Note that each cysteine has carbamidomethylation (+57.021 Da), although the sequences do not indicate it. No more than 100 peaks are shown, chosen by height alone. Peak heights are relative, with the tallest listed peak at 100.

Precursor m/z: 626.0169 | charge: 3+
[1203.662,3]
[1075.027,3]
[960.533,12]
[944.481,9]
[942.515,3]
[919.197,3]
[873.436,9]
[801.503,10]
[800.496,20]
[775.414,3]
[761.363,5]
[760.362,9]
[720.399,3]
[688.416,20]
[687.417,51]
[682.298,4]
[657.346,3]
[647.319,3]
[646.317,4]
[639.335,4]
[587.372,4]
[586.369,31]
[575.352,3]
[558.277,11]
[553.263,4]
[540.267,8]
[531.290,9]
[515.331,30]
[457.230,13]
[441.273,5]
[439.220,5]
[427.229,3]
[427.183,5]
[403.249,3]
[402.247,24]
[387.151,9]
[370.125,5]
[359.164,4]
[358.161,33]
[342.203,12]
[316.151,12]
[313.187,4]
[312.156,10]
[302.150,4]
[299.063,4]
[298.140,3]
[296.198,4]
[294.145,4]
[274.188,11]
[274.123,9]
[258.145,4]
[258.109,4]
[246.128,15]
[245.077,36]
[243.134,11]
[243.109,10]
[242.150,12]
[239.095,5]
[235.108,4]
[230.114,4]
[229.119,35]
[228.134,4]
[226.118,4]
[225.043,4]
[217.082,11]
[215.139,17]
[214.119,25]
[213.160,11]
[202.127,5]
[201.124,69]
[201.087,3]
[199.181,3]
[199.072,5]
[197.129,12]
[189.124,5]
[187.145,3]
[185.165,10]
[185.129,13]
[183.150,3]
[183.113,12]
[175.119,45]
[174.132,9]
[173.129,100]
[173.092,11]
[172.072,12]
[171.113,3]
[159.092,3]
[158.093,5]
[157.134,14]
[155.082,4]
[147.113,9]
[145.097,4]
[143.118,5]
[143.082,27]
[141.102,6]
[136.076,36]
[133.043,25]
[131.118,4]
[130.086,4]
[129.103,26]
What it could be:
1. QLANNGFKARNLIGGFR - uncertain
Measured neutral mass: 1875.029 Da
Assignments:
y1-17: 158.093
y1: 175.119
b2: 242.150
b3: 313.187
b4: 427.229

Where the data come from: The material is from Vibrio anguillarum. Cleaved with trypsin. Instrument: Q Exactive; fragmentation: HCD.